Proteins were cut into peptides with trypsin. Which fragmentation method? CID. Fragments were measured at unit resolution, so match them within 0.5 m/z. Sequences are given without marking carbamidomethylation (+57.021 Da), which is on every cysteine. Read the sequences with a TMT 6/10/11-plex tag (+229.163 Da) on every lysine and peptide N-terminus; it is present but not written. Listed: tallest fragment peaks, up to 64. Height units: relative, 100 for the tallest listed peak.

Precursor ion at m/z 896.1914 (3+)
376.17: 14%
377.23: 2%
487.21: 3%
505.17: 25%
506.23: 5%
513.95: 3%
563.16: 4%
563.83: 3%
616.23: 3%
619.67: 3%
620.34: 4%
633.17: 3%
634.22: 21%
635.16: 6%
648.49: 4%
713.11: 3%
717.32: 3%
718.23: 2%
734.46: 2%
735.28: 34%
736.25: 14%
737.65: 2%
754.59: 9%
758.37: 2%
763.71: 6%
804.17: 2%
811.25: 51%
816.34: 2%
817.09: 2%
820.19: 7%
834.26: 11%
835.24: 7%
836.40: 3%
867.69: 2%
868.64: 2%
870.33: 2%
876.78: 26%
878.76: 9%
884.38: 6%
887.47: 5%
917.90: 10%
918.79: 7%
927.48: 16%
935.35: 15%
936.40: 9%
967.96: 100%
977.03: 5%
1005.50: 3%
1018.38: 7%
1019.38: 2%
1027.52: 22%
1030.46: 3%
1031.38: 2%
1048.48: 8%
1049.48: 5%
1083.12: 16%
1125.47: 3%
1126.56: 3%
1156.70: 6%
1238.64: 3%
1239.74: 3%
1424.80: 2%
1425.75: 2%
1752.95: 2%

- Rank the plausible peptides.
  VVSPLTEAVLGETLLTVTEEK [99%]

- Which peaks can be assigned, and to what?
  376.17 y(1), 377.23 y(1) isotope, 505.17 y(2), 506.23 y(2) isotope, 616.23 y(3)-H2O, 619.67 b(10)++, 634.22 y(3), 635.16 y(3) isotope, 648.49 b(11)++, 717.32 y(4)-H2O, 735.28 y(4), 736.25 y(4) isotope, 754.59 b(13)-H2O++, 811.25 b(14)-H2O++, 834.26 y(5), 835.24 y(5) isotope, 876.78 b(15)++, 917.90 b(16)-H2O++, 927.48 a(7) or b(16)++, 935.35 y(6), 936.40 y(6) isotope, 967.96 b(17)-H2O++, 1027.52 b(18)++, 1030.46 y(7)-H2O, 1031.38 y(7)-H2O isotope, 1048.48 y(7), 1049.48 y(7) isotope, 1125.47 b(9), 1238.64 b(10)

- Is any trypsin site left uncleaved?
  Count: 0.

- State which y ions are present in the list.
  y1, y2, y3, y4, y5, y6 and y7.